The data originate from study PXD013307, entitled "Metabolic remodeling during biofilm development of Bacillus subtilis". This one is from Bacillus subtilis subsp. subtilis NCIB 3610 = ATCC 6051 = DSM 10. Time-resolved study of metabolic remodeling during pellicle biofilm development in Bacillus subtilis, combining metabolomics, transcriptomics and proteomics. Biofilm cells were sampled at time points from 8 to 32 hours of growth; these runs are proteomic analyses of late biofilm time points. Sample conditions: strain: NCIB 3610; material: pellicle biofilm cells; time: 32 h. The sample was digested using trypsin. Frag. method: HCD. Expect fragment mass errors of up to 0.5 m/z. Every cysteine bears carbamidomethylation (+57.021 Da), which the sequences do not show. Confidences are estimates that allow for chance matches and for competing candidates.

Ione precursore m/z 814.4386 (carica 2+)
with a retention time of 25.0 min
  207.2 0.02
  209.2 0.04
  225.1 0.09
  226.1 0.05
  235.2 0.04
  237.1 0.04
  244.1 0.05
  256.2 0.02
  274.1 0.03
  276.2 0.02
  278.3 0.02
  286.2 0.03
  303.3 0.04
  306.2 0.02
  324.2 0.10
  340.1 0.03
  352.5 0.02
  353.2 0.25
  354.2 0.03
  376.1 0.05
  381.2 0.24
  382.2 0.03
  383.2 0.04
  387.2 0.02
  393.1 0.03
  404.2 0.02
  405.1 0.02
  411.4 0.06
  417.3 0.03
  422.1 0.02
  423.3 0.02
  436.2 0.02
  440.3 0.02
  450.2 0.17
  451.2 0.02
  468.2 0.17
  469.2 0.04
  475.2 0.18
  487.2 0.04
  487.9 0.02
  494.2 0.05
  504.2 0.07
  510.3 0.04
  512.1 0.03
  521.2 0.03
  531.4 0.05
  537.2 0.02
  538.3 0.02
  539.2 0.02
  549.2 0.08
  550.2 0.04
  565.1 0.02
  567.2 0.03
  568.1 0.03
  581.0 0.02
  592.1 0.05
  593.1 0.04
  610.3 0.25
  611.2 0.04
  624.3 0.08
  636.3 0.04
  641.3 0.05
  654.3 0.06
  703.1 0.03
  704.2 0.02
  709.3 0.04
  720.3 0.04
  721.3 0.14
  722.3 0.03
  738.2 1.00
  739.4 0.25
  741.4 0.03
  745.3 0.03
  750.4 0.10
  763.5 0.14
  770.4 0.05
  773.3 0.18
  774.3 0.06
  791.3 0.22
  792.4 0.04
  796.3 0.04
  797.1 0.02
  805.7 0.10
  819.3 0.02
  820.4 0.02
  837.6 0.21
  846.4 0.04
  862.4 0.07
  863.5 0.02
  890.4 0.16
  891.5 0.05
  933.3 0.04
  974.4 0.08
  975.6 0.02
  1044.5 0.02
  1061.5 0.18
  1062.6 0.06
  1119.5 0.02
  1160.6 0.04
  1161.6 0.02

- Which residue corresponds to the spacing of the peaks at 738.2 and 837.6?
  Difference 99.4, in line with valine (V) (residue mass 99.1).

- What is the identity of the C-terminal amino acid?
  K (lysine).

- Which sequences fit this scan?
  [-17.0265]-QIGVSVSHVPHSNRK
Reliability: almost certain

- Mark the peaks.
  y2 at 303.3; y3 at 417.3; y4 at 504.2; y5 at 641.3; y6 at 738.2; y7 at 837.6; y8 at 974.4; y9 at 1061.5; y10 at 1160.6; b2 at 225.1; b4 at 381.2; b5 at 468.2; b6 at 567.2; b7 at 654.3; b8 at 791.3; b9 at 890.4; y2-NH3 at 286.2; y4-NH3 at 487.2; y6-H2O at 720.3; y6-NH3 at 721.3; y7-H2O at 819.3; y9-NH3 at 1044.5; b5-H2O at 450.2; b6-H2O at 549.2; b7-H2O at 636.3; b8-H2O at 773.3; a4 at 353.2; a6 at 539.2; parent-H2O++ at 805.7; b4 isotope at 382.2; b5 isotope at 469.2; y6-NH3 isotope at 722.3; y6 isotope at 739.4; b8 isotope at 792.4; b9 isotope at 891.5; y8 isotope at 975.6; y9 isotope at 1062.6; y10 isotope at 1161.6

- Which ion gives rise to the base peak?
  m/z 738.2 = y6; the last 6 residues (PHSNRK), charge 1+.